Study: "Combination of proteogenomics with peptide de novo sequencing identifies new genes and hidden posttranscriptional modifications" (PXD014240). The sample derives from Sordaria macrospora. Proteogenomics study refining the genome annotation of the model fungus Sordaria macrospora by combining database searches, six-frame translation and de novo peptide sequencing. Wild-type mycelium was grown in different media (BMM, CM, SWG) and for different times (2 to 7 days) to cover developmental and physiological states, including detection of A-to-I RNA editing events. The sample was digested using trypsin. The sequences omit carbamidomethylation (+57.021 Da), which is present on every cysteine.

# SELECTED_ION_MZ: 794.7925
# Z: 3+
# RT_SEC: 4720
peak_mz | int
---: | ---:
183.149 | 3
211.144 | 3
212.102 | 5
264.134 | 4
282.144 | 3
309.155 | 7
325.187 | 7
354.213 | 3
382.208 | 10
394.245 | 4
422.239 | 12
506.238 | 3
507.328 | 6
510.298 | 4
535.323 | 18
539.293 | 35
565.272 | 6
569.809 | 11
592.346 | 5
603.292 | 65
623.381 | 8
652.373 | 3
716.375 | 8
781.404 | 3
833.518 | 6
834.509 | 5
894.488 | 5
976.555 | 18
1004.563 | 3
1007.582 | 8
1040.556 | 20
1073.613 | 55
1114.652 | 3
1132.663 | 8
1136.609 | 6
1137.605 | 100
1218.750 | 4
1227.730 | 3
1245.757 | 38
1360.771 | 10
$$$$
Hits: {"LKPGQVPLPTTLPPNLIPPSM[Oxidation]R": "high, 90%"}
Modifications: oxidation on M21
Chemical formula: C109H184N28O29S
Monoisotopic mass: 2381.3505 Da
Intensity explained: 85%
Bonds covered: 8 of 21
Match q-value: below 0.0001
Protein: EDE1 protein (SMACR_08160, A0A8S8ZCT8)
Protein positions: 374-395
Precursor neutral mass: 2381.356 Da
Stretches of unproven order: L1-V6, P7-L8, P9-T11, P14-L16, P19-R22
Fragment matches: 506.238 y4, 603.292 y5, 716.375 y6, 1040.556 y9, 1137.605 y10, 623.381 b6, 833.518 b8, 1132.663 b11, 1245.757 b12, 539.293 y5-64, 652.373 y6-64, 976.555 y9-64, 1073.613 y10-64, 1114.652 b11-18, 1227.730 b12-18, 183.149 int PL-28, 211.144 int PL, 212.102 int PN, 264.134 int PPS-18, 282.144 int PPS, 309.155 int PPN, 325.187 int QVP, 382.208 int PGQV, 422.239 int LPPN, 535.323 int PPNLI, 592.346 int PGQVPL